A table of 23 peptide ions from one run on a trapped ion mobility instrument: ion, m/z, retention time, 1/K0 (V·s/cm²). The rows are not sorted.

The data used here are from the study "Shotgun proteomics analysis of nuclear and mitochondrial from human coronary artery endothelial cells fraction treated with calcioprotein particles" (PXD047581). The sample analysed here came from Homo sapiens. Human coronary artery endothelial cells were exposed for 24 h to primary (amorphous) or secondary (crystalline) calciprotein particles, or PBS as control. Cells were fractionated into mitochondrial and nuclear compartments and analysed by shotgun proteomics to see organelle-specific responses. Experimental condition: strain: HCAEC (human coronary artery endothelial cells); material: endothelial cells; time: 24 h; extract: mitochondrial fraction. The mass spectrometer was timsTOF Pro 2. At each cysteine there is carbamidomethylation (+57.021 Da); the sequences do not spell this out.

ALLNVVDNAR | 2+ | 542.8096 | 24.8 min | 0.872
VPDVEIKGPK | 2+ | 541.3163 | 14.8 min | 0.880
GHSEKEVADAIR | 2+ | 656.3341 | 8.6 min | 0.950
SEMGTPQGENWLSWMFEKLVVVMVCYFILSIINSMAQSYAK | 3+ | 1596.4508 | 54.9 min | 1.330
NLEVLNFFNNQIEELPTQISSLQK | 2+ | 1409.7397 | 52.6 min | 1.382
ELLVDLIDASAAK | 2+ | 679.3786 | 45.9 min | 0.977
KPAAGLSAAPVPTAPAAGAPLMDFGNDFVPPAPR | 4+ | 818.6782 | 47.5 min | 1.052
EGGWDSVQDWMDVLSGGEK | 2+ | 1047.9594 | 51.9 min | 1.181
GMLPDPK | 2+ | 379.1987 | 15.3 min | 0.743
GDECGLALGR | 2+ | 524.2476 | 15.9 min | 0.855
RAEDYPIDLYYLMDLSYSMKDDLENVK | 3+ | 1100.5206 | 51.8 min | 1.214
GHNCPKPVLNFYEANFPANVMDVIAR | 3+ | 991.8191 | 47.6 min | 1.027
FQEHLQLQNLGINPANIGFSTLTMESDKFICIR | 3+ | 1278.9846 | 51.0 min | 1.192
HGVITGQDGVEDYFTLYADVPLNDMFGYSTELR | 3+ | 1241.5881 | 52.3 min | 1.146
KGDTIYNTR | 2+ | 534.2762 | 7.8 min | 0.855
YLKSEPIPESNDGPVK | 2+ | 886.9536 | 17.1 min | 1.085
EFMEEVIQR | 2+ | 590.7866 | 27.6 min | 0.900
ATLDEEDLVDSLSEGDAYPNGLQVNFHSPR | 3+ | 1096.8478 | 45.8 min | 1.058
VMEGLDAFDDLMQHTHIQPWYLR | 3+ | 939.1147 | 50.8 min | 1.090
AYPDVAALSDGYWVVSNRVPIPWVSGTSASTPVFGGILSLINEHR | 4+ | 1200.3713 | 53.6 min | 1.025
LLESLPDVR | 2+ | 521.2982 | 29.2 min | 0.849
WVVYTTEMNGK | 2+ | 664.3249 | 25.7 min | 0.931
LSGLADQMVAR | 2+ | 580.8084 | 22.5 min | 0.876